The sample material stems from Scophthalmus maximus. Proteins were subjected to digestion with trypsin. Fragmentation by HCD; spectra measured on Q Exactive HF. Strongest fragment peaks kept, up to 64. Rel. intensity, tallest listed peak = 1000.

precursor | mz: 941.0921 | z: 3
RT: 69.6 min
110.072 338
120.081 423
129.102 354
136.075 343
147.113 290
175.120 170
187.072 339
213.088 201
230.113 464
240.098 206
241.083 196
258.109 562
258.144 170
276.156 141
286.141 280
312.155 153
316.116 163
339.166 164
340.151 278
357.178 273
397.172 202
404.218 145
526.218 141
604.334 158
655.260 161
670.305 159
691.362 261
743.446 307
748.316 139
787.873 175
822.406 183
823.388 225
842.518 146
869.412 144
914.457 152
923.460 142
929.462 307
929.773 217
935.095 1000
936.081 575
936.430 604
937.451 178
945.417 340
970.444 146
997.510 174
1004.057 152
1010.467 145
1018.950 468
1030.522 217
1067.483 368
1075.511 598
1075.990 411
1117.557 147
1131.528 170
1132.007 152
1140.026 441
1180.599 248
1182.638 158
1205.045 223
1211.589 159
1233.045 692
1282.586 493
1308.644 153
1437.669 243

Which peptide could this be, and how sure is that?
QEVGEELFDEAHEQLMNMSSLQEK [firm]

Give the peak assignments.
ion	m/z
imm(H)	110.072
imm(F)	120.081
y1-H2O	129.102
y1	147.113
internal GE	187.072
a2	230.113
b2-H2O	240.098
b2-NH3	241.083
b2	258.109
y2-H2O	258.144
y2	276.156
internal EVG	286.141
internal GEE	316.116
b3-H2O	339.166
b3-NH3	340.151
b3	357.178
b4-NH3	397.172
y3	404.218
b5-NH3	526.218
y5	604.334
b6-NH3	655.260
y6	691.362
b13-H2O++	748.316
y13++	787.873
y7	822.406
y14++	823.388
precursor-H2O+++	935.095
y8	936.430
y16++	945.417
y17++	1018.950
y9	1067.483
y18++	1075.511
y19-NH3++	1131.528
y19++	1140.026
y21++	1233.045
y22++	1282.586
y11	1308.644
y12	1437.669

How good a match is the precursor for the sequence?
That is an error of -1.3 ppm, since the calculated m/z is 941.0934.

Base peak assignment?
Identity of m/z 935.095: precursor-H2O+++ - the whole peptide after loss of water.